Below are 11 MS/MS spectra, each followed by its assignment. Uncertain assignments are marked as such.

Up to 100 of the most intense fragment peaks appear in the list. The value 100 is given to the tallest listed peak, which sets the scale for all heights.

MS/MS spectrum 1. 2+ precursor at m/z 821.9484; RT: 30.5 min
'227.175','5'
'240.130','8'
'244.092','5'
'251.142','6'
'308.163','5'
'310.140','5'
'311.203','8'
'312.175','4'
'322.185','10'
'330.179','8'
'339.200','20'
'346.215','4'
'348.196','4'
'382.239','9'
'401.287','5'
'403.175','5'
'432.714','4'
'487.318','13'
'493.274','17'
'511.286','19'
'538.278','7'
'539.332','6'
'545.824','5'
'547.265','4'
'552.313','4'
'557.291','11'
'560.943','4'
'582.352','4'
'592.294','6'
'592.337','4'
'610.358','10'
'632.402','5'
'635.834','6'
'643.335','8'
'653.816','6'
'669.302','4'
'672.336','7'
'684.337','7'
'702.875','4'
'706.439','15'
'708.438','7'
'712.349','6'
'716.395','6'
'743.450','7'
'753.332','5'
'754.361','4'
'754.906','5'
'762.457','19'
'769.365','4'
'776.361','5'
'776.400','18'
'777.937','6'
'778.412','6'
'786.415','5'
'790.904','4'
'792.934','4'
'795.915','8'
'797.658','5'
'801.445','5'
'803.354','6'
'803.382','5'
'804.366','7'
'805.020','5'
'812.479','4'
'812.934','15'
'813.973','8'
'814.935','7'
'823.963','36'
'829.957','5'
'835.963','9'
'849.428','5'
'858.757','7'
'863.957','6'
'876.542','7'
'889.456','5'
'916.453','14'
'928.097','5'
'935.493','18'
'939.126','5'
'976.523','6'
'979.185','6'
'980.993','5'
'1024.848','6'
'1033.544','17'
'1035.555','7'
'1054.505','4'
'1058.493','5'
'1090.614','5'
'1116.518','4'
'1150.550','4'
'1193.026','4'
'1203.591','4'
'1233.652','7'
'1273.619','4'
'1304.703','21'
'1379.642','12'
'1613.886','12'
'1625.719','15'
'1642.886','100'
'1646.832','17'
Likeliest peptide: no reliable match

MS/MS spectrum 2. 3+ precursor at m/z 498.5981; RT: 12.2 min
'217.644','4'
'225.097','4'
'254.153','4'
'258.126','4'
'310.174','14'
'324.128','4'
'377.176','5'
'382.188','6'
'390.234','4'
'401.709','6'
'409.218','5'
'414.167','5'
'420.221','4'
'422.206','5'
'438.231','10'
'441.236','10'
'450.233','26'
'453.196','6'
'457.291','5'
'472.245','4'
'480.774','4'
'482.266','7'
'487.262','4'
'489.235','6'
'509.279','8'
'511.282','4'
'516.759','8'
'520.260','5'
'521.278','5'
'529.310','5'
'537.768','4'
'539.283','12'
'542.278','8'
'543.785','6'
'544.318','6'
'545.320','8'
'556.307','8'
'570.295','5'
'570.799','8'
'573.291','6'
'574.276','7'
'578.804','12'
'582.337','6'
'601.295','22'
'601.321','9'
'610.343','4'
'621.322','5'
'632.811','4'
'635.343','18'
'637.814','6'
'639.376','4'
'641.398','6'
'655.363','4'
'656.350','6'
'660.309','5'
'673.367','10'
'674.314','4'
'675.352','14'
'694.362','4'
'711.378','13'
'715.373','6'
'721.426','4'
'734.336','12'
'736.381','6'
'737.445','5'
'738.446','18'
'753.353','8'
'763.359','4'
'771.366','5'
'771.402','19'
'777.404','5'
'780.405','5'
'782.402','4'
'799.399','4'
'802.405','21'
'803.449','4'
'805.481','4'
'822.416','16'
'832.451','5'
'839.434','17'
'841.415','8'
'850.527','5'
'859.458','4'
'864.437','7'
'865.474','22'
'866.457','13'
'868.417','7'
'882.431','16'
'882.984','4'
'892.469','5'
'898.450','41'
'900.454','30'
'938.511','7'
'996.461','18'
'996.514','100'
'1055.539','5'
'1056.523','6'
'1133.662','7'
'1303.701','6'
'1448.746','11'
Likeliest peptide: SHLAK[Carbamidomethyl]EGLYQYK [75%]; something else [25%]
Peak annotations: 900.454: y(7) | 601.295: y(4) | 771.402: y(6) | 635.343: y(10)²⁺ | 882.431: y(7)-H2O | 310.174: y(2) | 578.804: y(9)²⁺ | 438.231: y(3) | 382.188: b(7)-NH3²⁺ | 780.405: b(7) | 409.218: b(4) | 570.295: y(9)-NH3²⁺ | 520.260: b(9)-NH3²⁺ | 225.097: b(2) | 420.221: y(3)-H2O | 763.359: b(7)-NH3

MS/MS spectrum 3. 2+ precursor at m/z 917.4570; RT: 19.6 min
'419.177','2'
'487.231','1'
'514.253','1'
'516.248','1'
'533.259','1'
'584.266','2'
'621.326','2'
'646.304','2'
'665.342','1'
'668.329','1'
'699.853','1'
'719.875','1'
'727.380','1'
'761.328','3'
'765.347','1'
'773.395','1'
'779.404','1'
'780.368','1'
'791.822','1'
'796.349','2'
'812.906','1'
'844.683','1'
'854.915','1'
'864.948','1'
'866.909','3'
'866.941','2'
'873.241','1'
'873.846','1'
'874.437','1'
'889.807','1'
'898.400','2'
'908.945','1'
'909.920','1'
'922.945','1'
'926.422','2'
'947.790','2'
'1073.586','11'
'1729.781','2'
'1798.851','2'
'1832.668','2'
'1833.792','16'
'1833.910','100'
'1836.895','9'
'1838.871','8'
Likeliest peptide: unidentified

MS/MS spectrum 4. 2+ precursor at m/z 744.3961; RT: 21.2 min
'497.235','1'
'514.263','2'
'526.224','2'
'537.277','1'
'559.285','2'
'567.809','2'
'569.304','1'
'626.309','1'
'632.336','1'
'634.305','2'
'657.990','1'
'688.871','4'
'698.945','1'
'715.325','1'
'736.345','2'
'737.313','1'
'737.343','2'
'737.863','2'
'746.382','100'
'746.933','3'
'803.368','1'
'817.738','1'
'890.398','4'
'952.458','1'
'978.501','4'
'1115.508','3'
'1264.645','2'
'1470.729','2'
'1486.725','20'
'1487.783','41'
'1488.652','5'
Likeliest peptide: QISGQYS[Dehydrated]GSPQLLK [15%]; QISGQYSGS[Dehydrated]PQLLK [15%]; something else [70%]
The fragments leave the site open.
Peak annotations, assuming the first: 1487.783: precursor | 890.398: b(9) | 1115.508: b(11) | 514.263: b(5) | 497.235: b(5)-NH3 | 803.368: b(8)

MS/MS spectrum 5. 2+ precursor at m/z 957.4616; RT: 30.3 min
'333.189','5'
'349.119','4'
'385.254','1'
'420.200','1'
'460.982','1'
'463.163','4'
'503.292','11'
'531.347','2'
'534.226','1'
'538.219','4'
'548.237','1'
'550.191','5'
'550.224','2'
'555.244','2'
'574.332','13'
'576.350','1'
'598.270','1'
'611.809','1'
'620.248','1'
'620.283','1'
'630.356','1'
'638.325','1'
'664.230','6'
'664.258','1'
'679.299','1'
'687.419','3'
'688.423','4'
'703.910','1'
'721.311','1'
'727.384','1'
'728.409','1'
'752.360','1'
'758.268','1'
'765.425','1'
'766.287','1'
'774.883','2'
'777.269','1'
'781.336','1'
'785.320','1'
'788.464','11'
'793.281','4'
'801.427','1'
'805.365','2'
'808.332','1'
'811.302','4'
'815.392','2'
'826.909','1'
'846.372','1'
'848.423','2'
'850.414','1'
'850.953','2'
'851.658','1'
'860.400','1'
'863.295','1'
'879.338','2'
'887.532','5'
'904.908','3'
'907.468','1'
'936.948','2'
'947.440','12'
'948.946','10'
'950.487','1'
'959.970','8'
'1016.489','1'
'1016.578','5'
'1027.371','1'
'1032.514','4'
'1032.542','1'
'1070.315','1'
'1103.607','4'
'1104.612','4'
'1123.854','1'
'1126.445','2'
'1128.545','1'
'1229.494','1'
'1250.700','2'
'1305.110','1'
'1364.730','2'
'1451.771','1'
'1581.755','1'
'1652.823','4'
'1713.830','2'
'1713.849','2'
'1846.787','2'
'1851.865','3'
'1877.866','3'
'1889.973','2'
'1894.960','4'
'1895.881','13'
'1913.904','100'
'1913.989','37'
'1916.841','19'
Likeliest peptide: [Carbamyl]-MSSNSNFSEVTLAGLASR [85%]; something else [15%]
Peak annotations: 1913.904: precursor | 574.332: y(6) | 788.464: y(8) | 503.292: y(5) | 948.946: precursor-NH3²⁺ | 664.230: b(6) | 333.189: y(3) | 1016.578: y(10) | 887.532: y(9) | 550.191: b(5) | 349.119: b(3) | 811.302: b(7) | 793.281: b(7)-H2O | 463.163: b(4) | 1104.612: y(11) iso1 | 1103.607: y(11) | 1652.823: y(16) | 687.419: y(7) | 1126.445: b(10) | 1364.730: y(13) | 774.883: y(15)-NH3²⁺ | 1027.371: b(9) | 1451.771: y(14) | 826.909: y(16)²⁺

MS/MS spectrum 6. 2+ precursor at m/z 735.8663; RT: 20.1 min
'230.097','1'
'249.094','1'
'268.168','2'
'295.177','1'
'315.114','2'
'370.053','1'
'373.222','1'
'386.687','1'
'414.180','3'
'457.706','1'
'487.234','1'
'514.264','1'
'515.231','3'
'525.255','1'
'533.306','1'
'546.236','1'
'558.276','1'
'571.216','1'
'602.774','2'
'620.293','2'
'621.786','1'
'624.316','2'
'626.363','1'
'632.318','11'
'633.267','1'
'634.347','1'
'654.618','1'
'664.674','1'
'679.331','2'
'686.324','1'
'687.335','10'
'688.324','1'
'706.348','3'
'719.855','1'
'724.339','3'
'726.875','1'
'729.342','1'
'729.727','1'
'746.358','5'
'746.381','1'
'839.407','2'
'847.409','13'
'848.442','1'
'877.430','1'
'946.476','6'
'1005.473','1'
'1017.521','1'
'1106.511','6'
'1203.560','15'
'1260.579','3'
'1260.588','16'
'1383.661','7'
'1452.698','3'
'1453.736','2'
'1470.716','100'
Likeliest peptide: PIGPC[Carbamidomethyl]VTNPC[Carbamidomethyl]VTR [99%]
Peak annotations: 1470.716: precursor | 1203.560: y(10) | 847.409: y(7) | 632.318: y(5) | 687.335: y(12)²⁺ | 946.476: y(8) | 1106.511: y(9) | 746.358: y(6) | 1260.579: y(11) | 414.180: internal GPC[Carbamidomethyl]V | 839.407: b(8) | 624.316: b(6) | 315.114: internal GPC[Carbamidomethyl] | 268.168: b(3) | 621.786: y(11)-H2O²⁺ | 729.342: y(6)-NH3

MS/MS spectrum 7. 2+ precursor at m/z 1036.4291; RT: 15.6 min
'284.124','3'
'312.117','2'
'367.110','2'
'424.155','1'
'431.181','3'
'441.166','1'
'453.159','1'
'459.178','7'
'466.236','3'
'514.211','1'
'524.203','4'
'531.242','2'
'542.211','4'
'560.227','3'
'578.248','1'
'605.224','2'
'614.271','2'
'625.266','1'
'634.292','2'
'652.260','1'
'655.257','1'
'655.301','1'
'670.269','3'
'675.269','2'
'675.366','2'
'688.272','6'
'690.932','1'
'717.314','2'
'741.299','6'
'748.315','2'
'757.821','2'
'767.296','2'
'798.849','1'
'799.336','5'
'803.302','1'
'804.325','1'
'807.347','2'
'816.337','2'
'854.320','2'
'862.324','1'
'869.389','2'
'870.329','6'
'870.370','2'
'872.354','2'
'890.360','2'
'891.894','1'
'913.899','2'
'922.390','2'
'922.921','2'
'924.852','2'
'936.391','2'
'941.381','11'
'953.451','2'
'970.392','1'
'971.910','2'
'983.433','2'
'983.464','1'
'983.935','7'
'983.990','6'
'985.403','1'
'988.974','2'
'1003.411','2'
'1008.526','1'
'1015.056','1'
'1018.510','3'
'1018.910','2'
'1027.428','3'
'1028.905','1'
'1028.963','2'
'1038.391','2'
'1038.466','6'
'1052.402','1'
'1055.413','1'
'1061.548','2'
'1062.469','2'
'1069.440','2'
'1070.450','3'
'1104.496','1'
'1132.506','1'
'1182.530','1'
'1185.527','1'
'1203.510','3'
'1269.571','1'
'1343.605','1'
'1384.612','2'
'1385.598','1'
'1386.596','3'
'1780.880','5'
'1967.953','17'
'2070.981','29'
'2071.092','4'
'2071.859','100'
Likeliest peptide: EAEETQN[Deamidated]SLQAEC[Carbamidomethyl]DQYR [99%]
Peak annotations: 2071.859: precursor | 941.381: y(7) | 459.178: b(4) | 741.299: y(5) | 870.329: y(6) | 688.272: b(6) | 542.211: b(5)-H2O | 670.269: b(6)-H2O | 1027.428: precursor-H2O²⁺ | 560.227: b(5) | 466.236: y(3) | 431.181: a(4) | 748.315: y(12)-NH3²⁺ | 1069.440: y(8) | 936.391: y(15)²⁺ | 807.347: y(13)²⁺ | 312.117: b(3)-H2O | 971.910: y(16)²⁺ | 1003.411: b(9) | 798.849: y(13)-NH3²⁺ | 803.302: b(7) | 441.166: b(4)-H2O | 1269.571: y(10) | 1052.402: y(8)-NH3 | 1182.530: y(9) | 985.403: b(9)-H2O

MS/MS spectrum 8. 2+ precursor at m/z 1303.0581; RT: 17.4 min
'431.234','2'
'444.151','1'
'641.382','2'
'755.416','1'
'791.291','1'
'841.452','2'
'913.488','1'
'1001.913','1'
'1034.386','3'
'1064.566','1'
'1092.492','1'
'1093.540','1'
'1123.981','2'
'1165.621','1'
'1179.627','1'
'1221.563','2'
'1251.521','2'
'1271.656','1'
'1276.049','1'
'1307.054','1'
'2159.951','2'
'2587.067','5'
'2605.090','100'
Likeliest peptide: NDESSEQENN[Deamidated]GEDATASANPLAGQR [60%]; NDESSEQEN[Deamidated]NGEDATASANPLAGQR [15%]; NDESSEQENNGEDATASANPLAGQR at M+1 [10%]; something else [15%]
Peak annotations, assuming the first: 2605.090: precursor | 2159.951: y(21) | 431.234: y(4) | 641.382: y(6) | 1123.981: y(22)²⁺ | 1271.656: y(13) | 755.416: y(7) | 913.488: y(9)

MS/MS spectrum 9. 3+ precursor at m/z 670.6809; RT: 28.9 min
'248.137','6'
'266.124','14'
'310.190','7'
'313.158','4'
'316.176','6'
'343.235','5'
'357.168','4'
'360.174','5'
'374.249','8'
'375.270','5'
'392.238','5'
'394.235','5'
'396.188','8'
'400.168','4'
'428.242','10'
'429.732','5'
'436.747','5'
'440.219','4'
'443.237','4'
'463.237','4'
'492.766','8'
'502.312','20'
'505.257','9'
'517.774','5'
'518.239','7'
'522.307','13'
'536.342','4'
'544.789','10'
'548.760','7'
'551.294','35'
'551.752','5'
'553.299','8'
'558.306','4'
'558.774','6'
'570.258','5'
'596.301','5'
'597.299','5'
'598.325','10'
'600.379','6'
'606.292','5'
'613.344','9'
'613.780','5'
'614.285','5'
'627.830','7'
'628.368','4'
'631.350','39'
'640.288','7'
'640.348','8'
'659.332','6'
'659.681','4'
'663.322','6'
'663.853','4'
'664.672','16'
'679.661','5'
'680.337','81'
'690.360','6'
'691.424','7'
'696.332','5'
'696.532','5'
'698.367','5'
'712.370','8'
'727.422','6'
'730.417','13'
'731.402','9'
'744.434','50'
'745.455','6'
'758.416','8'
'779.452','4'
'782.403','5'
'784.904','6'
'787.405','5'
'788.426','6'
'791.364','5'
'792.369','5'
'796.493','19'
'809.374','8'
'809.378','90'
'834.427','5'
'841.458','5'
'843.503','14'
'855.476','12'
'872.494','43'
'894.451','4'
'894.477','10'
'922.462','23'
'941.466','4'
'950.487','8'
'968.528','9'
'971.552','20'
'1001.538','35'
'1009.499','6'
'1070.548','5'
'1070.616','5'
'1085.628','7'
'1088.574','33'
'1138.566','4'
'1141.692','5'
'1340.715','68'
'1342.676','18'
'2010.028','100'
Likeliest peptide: H[Carbamidomethyl]ATALEELSEQLEQAKR [70%]; something else [30%]
Peak annotations: 2010.028: precursor | 809.378: b(7) | 680.337: b(6) | 744.434: y(6) | 872.494: y(7) | 631.350: y(5) | 551.294: b(5) | 1001.538: y(8) | 1088.574: y(9) | 922.462: b(8) | 502.312: y(4) | 664.672: precursor-H2O³⁺ | 266.124: b(2) | 855.476: y(7)-NH3 | 544.789: y(9)²⁺ | 428.242: y(7)-NH3²⁺ | 613.344: y(5)-H2O | 505.257: b(9)²⁺ | 396.188: b(7)-H2O²⁺ | 374.249: y(3) | 492.766: y(8)-NH3²⁺ | 1009.499: b(9) | 316.176: y(5)²⁺ | 1070.548: y(9)-H2O | 436.747: y(7)²⁺ | 791.364: b(7)-H2O

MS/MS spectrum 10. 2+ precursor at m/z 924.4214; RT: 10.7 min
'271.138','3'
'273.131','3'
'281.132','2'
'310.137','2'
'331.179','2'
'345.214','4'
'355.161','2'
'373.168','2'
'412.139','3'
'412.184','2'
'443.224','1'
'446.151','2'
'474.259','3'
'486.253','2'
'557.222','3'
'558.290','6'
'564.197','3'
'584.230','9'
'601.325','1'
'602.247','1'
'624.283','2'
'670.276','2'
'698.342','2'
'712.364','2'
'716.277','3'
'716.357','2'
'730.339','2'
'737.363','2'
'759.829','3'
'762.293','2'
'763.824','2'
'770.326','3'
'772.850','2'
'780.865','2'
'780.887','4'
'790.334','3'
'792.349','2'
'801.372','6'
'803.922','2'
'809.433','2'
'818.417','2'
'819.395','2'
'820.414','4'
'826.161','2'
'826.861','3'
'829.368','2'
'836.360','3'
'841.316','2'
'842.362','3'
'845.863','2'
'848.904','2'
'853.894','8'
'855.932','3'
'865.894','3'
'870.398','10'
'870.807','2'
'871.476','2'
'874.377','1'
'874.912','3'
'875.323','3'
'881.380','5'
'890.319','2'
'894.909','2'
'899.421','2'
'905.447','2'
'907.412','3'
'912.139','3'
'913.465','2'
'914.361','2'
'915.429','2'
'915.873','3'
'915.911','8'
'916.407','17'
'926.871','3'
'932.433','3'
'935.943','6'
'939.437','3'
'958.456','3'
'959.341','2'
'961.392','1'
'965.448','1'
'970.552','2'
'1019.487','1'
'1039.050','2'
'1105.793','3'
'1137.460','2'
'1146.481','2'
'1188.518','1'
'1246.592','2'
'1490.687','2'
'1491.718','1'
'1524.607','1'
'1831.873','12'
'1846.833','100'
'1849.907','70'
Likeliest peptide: AAQSN[Deamidated]ENLSDSQQEPTK [70%]; something else [30%]
Peak annotations: 916.407: b(9) | 584.230: b(6)-H2O | 915.911: precursor-NH3²⁺ | 801.372: a(8) | 345.214: y(3) | 716.277: b(7) | 932.433: y(8) | 271.138: b(3) | 474.259: y(4) | 1490.687: y(13) | 829.368: b(8) | 1246.592: y(11) | 712.364: y(6)-H2O | 915.429: precursor-H2O²⁺ | 602.247: b(6)

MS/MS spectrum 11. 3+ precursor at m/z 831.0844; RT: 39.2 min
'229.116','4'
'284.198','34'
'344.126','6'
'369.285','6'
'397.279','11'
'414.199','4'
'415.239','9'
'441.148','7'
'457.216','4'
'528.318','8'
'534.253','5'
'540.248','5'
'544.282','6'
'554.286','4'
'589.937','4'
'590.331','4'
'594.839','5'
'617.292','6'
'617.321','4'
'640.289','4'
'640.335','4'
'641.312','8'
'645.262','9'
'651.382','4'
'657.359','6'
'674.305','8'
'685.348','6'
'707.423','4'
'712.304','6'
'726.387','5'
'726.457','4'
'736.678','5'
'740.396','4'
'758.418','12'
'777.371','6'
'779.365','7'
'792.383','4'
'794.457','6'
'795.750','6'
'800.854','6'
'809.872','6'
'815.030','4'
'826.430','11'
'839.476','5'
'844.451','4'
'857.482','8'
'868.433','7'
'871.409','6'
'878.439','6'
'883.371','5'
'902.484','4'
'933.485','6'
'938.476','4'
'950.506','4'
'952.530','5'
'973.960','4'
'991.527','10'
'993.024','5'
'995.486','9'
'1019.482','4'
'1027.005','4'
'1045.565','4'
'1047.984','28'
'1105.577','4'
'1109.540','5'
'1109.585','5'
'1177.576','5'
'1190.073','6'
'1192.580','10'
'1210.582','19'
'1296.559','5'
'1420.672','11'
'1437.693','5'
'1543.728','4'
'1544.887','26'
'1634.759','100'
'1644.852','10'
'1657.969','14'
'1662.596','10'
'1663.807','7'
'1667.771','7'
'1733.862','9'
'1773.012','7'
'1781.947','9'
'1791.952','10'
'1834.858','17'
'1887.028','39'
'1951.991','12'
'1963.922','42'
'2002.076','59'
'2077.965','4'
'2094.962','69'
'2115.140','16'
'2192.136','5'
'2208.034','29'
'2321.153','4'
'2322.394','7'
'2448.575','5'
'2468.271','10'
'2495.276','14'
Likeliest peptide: IGIIMETVPQLYDFTESHNQR [99%]
Peak annotations: 1634.759: y(13) | 2094.962: y(17) | 1963.922: y(16) | 284.198: b(3) | 2208.034: y(18) | 1047.984: y(17)²⁺ | 1834.858: y(15) | 758.418: b(7) | 397.279: b(4) | 415.239: internal GIIM | 641.312: y(5) | 528.318: b(5) | 857.482: b(8) | 657.359: b(6) | 369.285: a(4) | 871.409: y(7) | 617.292: internal PQLYD | 839.476: b(8)-H2O | 1296.559: y(10) | 2321.153: y(19) | 2077.965: y(17)-NH3 | 973.960: y(16)-NH3²⁺ | 740.396: b(7)-H2O | 554.286: y(4)

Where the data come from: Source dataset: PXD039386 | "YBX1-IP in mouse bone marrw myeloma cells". Sample: Mus musculus. Recorded for this sample: material: bone marrow myeloma cells; treatment: immunoprecipitation with anti-YBX1 antibody; extract: YBX1 immunoprecipitate, in-gel trypsin digest. Proteolytic enzyme: trypsin. These are CID spectra acquired on Q Exactive HF.